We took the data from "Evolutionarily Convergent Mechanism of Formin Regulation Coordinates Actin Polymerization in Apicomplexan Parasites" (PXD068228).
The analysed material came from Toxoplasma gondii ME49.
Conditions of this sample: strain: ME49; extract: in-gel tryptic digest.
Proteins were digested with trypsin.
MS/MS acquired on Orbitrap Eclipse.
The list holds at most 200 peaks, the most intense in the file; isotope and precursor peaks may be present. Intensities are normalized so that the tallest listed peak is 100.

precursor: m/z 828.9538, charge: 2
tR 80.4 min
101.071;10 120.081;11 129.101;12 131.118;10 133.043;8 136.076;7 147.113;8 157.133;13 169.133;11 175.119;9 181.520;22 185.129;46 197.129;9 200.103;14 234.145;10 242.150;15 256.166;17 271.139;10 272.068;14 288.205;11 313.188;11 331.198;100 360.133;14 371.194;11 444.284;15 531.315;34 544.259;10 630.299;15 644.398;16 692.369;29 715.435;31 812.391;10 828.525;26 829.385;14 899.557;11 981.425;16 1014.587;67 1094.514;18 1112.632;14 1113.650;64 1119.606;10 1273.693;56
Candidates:
1. IAAQC(+57.02)VDALAISLPSK: 0.99
Modifications: carbamidomethylation on C5 | Error: +0.8 ppm | Matched intensity: 72% | Bonds covered: 13 of 15 | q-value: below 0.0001 | Source protein: HEAT repeat-containing protein (TGME49_231600, A0A125YHR2) | Residues: 354-369 | Species: Toxoplasma gondii
Marked peaks: y1 = 147.113, y2 = 234.145, y3 = 331.198, y4 = 444.284, y5 = 531.315, y6 = 644.398, y7 = 715.435, y9 = 899.557, y10 = 1014.587, y11 = 1113.650, y12 = 1273.693, b2 = 185.129, b3 = 256.166, b5 = 544.259, y1-H2O = 129.101, y3-H2O = 313.188, y13-H2O^2 = 692.369, a2 = 157.133, AQ internal = 200.103, AAQ internal = 271.139, AQC(+57.02) internal = 360.133, DALA internal = 371.194, imm. Q = 101.071, imm. C(cam) = 133.043